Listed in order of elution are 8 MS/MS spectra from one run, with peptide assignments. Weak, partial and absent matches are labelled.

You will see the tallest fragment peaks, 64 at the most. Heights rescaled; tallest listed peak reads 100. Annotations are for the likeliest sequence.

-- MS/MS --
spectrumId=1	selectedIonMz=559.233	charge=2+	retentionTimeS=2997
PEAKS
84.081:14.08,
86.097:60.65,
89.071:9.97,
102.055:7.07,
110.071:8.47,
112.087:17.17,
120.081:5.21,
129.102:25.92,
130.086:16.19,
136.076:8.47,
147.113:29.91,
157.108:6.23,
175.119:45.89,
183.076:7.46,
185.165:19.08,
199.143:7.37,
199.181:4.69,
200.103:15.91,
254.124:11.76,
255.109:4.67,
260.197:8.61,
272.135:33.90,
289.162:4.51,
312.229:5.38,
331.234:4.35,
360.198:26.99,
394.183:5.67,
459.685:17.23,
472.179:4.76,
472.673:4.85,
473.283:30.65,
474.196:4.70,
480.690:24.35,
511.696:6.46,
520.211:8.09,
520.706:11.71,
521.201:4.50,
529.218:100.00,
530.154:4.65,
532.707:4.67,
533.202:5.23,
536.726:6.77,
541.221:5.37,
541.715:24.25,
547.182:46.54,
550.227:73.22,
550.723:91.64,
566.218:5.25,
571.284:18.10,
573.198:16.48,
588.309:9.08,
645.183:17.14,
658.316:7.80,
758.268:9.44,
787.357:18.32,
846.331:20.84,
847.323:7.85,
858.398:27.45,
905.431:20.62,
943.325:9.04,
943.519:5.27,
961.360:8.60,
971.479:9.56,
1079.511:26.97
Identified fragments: 175.119 = y1 +R, 289.162 = y2 +N, 360.198 = y3 +A, 473.283 = y4 +I, 588.309 = y5 +D, 459.685 = y7²⁺ +YE(ca), 200.103 = b2 +AQ, 530.154 = b4 +YE(ca), 645.183 = b5 +D, 758.268 = b6 +I, 157.108 = y1-H2O, 272.135 = y2-NH3, 571.284 = y5-NH3, 183.076 = b2-NH3, 550.227 = p-H2O²⁺, 550.723 = p-NH3²⁺, 86.097 = imm L/I, 112.087 = imm R-NH3, 136.076 = imm Y
Proposed peptide: AQYEDIANR and a calcium ion in place of two protons (+37.947 Da), position not fixed by the fragments
Reliability: probable

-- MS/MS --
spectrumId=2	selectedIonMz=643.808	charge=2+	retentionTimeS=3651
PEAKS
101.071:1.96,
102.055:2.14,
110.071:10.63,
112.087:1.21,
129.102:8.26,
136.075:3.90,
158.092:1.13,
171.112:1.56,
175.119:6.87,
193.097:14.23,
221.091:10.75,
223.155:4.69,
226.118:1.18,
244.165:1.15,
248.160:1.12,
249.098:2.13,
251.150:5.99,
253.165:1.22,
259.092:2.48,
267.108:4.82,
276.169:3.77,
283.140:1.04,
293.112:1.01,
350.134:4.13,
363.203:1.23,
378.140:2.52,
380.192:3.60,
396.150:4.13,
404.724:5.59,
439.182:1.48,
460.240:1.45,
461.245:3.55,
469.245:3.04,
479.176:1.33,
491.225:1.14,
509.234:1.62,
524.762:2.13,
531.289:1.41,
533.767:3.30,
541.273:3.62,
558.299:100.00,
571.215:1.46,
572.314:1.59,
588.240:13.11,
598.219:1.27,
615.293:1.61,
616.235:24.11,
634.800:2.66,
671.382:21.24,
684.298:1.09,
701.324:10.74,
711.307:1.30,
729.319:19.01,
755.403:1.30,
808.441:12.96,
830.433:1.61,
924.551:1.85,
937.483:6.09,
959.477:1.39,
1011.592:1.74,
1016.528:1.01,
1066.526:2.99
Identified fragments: 175.119 = y1 +R, 276.169 = y2 +T, 461.245 = y4 +GQ, 558.299 = y5 +P, 671.382 = y6 +I, 808.441 = y7 +H, 404.724 = y7²⁺, 937.483 = y8 +E, 469.245 = y8²⁺, 1066.526 = y9 +E, 533.767 = y9²⁺, 615.293 = y10²⁺ +Y, 221.091 = b2 +GY, 350.134 = b3 +E, 479.176 = b4 +E, 616.235 = b5 +H, 729.319 = b6 +I, 158.092 = y1-NH3, 541.273 = y5-NH3, 460.240 = y8-H2O²⁺, 524.762 = y9-H2O²⁺, 598.219 = b5-H2O, 711.307 = b6-H2O, 193.097 = a2, 588.240 = a5, 701.324 = a6, 634.800 = p-H2O²⁺, 223.155 = int HI-CO, 249.098 = int EH-H2O, 251.150 = int HI, 259.092 = int EE, 267.108 = int EH, 283.140 = int PGQ, 293.112 = int YE, 378.140 = int EEH-H2O, 380.192 = int EHI, 396.150 = int EEH, 509.234 = int EEHI, 101.071 = imm Q, 102.055 = imm E, 110.071 = imm H, 112.087 = imm R-NH3, 136.075 = imm Y
Proposed peptide: GYEEHIPGQTR
Reliability: secure
Molecular formula: C55H83N17O19
Explained intensity: 91%
Bond coverage: 9 of 10
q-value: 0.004

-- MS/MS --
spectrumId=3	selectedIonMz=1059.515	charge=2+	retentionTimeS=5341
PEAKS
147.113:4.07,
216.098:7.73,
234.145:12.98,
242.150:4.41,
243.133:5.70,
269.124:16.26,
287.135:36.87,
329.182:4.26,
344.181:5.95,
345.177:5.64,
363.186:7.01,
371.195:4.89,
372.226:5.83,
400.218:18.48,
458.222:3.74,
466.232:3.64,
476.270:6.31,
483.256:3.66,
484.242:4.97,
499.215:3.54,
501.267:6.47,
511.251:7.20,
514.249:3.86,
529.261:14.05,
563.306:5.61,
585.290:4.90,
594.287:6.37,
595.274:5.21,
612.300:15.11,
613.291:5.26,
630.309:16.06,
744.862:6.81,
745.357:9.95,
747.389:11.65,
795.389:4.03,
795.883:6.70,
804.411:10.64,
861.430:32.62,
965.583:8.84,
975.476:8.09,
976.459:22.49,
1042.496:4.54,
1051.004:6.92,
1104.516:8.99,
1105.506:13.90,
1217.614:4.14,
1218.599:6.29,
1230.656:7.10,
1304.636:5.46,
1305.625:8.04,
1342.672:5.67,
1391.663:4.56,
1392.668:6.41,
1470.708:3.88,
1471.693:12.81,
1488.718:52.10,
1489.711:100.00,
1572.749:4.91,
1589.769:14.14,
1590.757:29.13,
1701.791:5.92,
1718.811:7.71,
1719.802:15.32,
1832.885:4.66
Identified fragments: 147.113 = y1 +K, 234.145 = y2 +S, 363.186 = y3 +E, 476.270 = y4 +L, 563.306 = y5 +S, 747.389 = y7 +PS, 804.411 = y8 +G, 861.430 = y9 +G, 975.476 = y10 +N, 1104.516 = y11 +E, 1217.614 = y12 +L, 1304.636 = y13 +S, 1391.663 = y14 +S, 1488.718 = y15 +P, 744.862 = y15²⁺, 1589.769 = y16 +T, 795.389 = y16²⁺, 1718.811 = y17 +E, 287.135 = b3 +ASQ, 400.218 = b4 +L, 529.261 = b5 +E, 630.309 = b6 +T, 345.177 = y3-H2O, 1470.708 = y15-H2O, 1471.693 = y15-NH3, 1572.749 = y16-NH3, 1701.791 = y17-NH3, 269.124 = b3-H2O, 511.251 = b5-H2O, 612.300 = b6-H2O, 372.226 = a4, 501.267 = a5, 1051.004 = p-NH3²⁺, 216.098 = int SQ, 242.150 = int QL, 243.133 = int LE, 329.182 = int SQL, 344.181 = int LET, 371.195 = int QLE, 458.222 = int SQLE, 514.249 = int PSSLE, 795.883 = y16²⁺+i, 1392.668 = y14+i, 1719.802 = y17+i
Proposed peptide: ASQLETPSSLENGGPSSLESK
Reliability: secure
Molecular formula: C87H144N24O37
Explained intensity: 64%
Bond coverage: 17 of 20
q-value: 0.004

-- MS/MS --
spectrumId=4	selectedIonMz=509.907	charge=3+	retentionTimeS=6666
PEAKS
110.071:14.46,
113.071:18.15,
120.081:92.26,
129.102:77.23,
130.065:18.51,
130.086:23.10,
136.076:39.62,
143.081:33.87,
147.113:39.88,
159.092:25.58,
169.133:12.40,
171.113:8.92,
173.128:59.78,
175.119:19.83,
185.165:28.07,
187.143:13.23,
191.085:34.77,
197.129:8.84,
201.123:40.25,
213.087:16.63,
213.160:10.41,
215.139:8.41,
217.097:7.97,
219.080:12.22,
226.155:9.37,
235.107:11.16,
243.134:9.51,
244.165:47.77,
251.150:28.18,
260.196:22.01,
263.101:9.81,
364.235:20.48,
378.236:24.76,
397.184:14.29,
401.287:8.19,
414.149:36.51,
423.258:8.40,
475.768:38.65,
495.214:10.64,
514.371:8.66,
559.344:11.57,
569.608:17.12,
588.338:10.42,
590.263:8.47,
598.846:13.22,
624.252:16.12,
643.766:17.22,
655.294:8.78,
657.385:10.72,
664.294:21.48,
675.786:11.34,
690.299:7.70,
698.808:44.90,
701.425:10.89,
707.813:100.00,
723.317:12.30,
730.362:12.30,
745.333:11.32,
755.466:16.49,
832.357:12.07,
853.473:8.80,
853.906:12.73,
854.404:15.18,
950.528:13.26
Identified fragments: 147.113 = y1 +K, 244.165 = y2 +P, 588.338 = y6, 701.425 = y7 +L, 854.404 = y8 +D(ca), 664.294 = y12²⁺, 707.813 = y13²⁺ +S, 201.123 = b2 +IS, 129.102 = y1-H2O, 130.086 = y1-NH3, 226.155 = y2-H2O, 590.263 = y11-NH3²⁺, 655.294 = y12-H2O²⁺, 698.808 = y13-H2O²⁺, 173.128 = a2
Proposed peptide: ISMQDVDLSLGSPK and a calcium ion in place of two protons (+37.947 Da), position not fixed by the fragments
Reliability: probable

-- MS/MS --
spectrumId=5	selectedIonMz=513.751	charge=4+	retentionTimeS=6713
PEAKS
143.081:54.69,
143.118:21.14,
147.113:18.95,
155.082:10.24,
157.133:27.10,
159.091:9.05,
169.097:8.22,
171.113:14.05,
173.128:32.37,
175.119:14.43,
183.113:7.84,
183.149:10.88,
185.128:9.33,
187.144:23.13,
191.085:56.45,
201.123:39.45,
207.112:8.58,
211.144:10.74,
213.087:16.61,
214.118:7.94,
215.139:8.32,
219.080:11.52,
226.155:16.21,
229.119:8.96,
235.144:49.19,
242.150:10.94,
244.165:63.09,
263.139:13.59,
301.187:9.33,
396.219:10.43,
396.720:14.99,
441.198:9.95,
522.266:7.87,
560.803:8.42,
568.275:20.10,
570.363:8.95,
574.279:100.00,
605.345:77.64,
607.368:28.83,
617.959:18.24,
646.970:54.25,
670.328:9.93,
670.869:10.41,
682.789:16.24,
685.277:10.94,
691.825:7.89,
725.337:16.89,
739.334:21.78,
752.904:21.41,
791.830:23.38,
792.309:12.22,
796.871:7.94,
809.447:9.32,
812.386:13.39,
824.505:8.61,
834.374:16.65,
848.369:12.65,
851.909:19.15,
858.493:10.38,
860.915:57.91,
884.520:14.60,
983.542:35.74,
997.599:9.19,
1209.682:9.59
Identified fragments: 147.113 = y1 +K, 244.165 = y2 +P, 570.363 = y5 +VNL, 812.386 = y15²⁺, 860.915 = y16²⁺ +P, 574.279 = y16³⁺, 617.959 = y17³⁺ +M, 646.970 = y18³⁺ +S, 201.123 = b2 +IS, 848.369 = b16²⁺, 226.155 = y2-H2O, 851.909 = y16-H2O²⁺, 183.113 = b2-H2O, 173.128 = a2
Proposed peptide: ISMPGFKGEGPEVDVNLPK plus a calcium ion in place of two protons (+37.947 Da), site not determined
Reliability: uncertain

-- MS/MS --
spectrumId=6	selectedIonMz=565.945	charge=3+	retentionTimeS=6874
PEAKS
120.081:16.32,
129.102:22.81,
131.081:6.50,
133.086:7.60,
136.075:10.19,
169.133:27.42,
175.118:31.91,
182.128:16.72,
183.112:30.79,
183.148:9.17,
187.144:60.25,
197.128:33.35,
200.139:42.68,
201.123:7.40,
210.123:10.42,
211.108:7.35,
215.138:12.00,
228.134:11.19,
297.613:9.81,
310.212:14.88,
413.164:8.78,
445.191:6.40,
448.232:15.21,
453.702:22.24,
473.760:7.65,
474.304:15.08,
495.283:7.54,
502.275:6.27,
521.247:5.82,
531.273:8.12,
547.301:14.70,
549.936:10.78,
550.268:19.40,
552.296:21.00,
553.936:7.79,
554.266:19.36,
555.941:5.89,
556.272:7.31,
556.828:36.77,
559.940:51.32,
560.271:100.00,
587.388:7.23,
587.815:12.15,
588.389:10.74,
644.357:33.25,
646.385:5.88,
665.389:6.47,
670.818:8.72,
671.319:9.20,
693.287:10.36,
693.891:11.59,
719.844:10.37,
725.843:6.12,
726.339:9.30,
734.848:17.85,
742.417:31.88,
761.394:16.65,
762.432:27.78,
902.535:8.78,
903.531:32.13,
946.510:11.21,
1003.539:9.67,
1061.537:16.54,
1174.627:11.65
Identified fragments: 175.118 = y1 +R, 552.296 = y4 +FVM, 762.432 = y6 +PI, 1003.539 = y9 +PGS, 502.275 = y9²⁺, 670.818 = y12²⁺ +AE(ca)V, 734.848 = y13²⁺ +Q, 228.134 = b2 +QV, 693.287 = b6, 725.843 = y13-H2O²⁺, 726.339 = y13-NH3²⁺, 210.123 = b2-H2O, 211.108 = b2-NH3, 200.139 = a2, 559.940 = p-H2O³⁺, 560.271 = p-NH3³⁺, 120.081 = imm F, 671.319 = y12²⁺+i
Proposed peptide: QVQAEVPGSPIFVMR plus a calcium ion in place of two protons (+37.947 Da), site not determined
Reliability: probable

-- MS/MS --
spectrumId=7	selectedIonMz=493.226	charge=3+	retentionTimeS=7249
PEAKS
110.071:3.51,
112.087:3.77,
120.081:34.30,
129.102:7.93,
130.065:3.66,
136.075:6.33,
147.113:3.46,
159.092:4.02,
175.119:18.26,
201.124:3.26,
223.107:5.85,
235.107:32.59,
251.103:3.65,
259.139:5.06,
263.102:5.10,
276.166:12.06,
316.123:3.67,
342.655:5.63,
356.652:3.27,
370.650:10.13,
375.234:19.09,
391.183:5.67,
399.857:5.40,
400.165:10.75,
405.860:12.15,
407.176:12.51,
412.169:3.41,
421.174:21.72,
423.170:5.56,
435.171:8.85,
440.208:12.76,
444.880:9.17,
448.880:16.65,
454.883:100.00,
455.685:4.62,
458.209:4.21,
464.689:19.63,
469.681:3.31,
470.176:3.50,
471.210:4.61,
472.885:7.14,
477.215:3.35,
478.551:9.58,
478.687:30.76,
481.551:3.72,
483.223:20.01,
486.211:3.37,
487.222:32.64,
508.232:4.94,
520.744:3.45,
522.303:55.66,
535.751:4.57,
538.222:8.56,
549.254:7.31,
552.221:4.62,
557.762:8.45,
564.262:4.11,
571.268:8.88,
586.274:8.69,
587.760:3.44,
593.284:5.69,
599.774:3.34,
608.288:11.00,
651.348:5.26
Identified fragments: 175.119 = y1 +R, 276.166 = y2 +T, 375.234 = y3 +V, 522.303 = y4 +F, 508.232 = y9²⁺, 557.762 = y10²⁺ +V, 608.288 = y11²⁺ +T, 405.860 = y11³⁺, 454.883 = y12³⁺ +F, 263.102 = b2 +DF, 259.139 = y2-NH3, 549.254 = y10-NH3²⁺, 599.774 = y11-NH3²⁺, 235.107 = a2, 487.222 = p-H2O³⁺, 112.087 = imm R-NH3, 120.081 = imm F
Proposed peptide: DFTVASPAEFVTR, carrying a calcium ion in place of two protons (+37.947 Da) at an undetermined site
Reliability: probable

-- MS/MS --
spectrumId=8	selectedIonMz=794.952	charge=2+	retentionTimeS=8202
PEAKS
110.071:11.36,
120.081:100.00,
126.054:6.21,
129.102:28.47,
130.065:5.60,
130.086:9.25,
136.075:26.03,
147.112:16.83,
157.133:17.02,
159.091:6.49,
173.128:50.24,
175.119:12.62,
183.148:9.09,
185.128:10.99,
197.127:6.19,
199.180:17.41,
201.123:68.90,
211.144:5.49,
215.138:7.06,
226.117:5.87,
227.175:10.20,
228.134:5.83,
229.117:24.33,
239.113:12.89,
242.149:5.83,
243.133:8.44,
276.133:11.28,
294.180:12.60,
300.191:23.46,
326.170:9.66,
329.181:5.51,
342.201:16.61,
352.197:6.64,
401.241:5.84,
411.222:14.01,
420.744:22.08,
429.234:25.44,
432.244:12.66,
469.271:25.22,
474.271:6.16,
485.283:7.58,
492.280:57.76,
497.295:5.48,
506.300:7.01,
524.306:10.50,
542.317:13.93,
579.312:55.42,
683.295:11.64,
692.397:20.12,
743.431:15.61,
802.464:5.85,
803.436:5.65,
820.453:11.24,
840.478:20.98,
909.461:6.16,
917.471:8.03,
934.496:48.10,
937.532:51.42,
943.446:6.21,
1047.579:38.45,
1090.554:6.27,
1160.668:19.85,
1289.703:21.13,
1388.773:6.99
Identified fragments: 147.112 = y1 +K, 294.180 = y2 +F, 492.280 = y4 +PT, 579.312 = y5 +S, 692.397 = y6 +I, 820.453 = y7 +Q, 934.496 = y8 +N, 1047.579 = y9 +L, 1160.668 = y10 +L, 1289.703 = y11 +E, 1388.773 = y12 +V, 201.123 = b2 +SL, 300.191 = b3 +V, 429.234 = b4 +E, 542.317 = b5 +L, 129.102 = y1-H2O, 130.086 = y1-NH3, 474.271 = y4-H2O, 917.471 = y8-NH3, 411.222 = b4-H2O, 524.306 = b5-H2O, 173.128 = a2, 401.241 = a4, 199.180 = int LL-CO, 215.138 = int EL-CO, 227.175 = int LL, 228.134 = int LN, 229.117 = int VE, 242.149 = int QI, 243.133 = int EL, 329.181 = int QIS, 342.201 = int LVE, 120.081 = imm F
Proposed peptide: SLVELLNQISPTFK
Reliability: secure
Molecular formula: C73H121N17O22
Explained intensity: 67%
Bond coverage: 11 of 13
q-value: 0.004

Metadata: The study covers Homo sapiens and Mus musculus. Protein cleavage by trypsin. Spectra were acquired on Q Exactive.